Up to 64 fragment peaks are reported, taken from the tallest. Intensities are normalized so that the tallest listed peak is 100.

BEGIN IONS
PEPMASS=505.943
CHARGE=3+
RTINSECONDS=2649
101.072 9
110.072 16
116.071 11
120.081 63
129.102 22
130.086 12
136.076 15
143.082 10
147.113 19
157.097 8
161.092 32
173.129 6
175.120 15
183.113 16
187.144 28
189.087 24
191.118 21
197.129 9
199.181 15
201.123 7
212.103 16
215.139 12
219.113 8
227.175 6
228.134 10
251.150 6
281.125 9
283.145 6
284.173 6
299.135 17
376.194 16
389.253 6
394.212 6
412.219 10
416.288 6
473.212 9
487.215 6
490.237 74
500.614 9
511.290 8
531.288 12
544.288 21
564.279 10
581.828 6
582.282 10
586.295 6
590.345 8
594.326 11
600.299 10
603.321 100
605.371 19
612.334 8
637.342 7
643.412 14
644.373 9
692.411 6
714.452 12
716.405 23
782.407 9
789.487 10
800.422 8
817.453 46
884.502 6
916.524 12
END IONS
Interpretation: TSPNSLVTILNNSR (prob. 99%)
Elemental formula: C63H110N20O23
Explained intensity: 58%
Cleavages seen: 9 of 13
Source protein: Transcriptional activator GLI3 (GLI3, P10071)
Residues: 312-325
Protein's organism: Homo sapiens
Residues the ladder does not order: T1-S2, P3-S5, N12-S13
Assignments:
161.09  a2
173.13  int. SL-CO
175.12  y1
183.11  int. SL-H2O
187.14  int. TI-CO
189.09  b2
197.13  int. TI-H2O
199.18  int. IL-CO
201.12  int. SL
212.10  int. PN
215.14  int. TI
227.18  int. IL
228.13  int. LN
281.13  int. SPN-H2O
299.14  int. SPN
376.19  y3
412.22  int. PNSL
473.21  y4-NH3
487.22  b5
490.24  y4
511.29  int. PNSLV
586.30  y5-NH3
600.30  b6
603.32  y5
612.33  int. PNSLVT
716.41  y6
782.41  b8-H2O
800.42  b8
817.45  y7
916.52  y8

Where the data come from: The sample derives from Homo sapiens. The sample: strain: HEK293T; medium: DMEM with 10% fetal calf serum and 2 mM glutamine; method: Q Exactive, HCD, label-free. Proteolysis: trypsin. Fragmentation mode: HCD.